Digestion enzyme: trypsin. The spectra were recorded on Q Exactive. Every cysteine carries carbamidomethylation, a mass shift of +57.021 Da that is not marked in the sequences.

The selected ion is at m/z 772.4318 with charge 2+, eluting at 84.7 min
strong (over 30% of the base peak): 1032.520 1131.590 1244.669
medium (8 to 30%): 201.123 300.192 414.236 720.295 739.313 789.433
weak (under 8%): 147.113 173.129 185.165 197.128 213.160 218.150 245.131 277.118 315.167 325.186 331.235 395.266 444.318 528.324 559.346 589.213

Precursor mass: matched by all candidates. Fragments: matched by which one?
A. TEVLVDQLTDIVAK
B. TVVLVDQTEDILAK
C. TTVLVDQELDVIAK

Answer: B (TVVLVDQTEDILAK). Ion types: b and y; matched: 2 for A, 11 for B and 3 for C.

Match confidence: 99%
What each peak is: 147.113 y1; 173.129 a2; 185.165 VL-CO internal; 201.123 b2; 213.160 VL internal; 218.150 y2; 300.192 b3; 331.235 y3; 395.266 b4-H2O; 444.318 y4; 559.346 y5; 789.433 y7; 1032.520 y9; 1131.590 y10; 1244.669 y11